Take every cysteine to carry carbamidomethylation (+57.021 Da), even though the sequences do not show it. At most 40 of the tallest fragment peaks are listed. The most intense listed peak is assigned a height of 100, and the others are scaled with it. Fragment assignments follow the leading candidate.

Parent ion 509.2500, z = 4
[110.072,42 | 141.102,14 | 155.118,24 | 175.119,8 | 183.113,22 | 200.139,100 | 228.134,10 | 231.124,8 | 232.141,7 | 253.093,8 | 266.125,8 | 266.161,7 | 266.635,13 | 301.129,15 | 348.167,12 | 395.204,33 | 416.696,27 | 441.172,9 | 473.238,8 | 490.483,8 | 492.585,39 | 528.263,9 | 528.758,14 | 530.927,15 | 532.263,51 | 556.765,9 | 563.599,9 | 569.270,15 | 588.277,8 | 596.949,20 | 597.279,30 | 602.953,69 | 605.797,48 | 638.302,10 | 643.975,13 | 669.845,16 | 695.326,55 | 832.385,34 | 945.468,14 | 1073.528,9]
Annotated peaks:
y1: 175.119
y2: 232.141
y3: 395.204
y4: 532.263
y4²⁺: 266.635
y5: 695.326
y5²⁺: 348.167
y6: 832.385
y6²⁺: 416.696
y7: 945.468
y7²⁺: 473.238
y8: 1073.528
y9²⁺: 605.797
y10²⁺: 669.845
y11³⁺: 492.585
y12³⁺: 530.927
y13³⁺: 569.270
y14³⁺: 602.953
b2: 228.134
y8-NH3²⁺: 528.758
y9-NH3²⁺: 597.279
a2: 200.139
internal-DH: 253.093
internal-HQ: 266.125
internal-HK: 266.161
internal-HY: 301.129
imm H: 110.072
Ranking: {"NITDDHKHQIHYHYGR": 0.99}
PTMs: none | Formula: C89H128N30O26 | Share of listed intensity explained: 81% | Backbone bonds with an ion: 14 of 15 | Source protein: Interferon-induced protein with tetratricopeptide repeats 5 (IFIT5, Q13325) | Protein positions: 369-384 | Species: Homo sapiens

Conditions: Organism: Homo sapiens. Precursor fragmentation: HCD.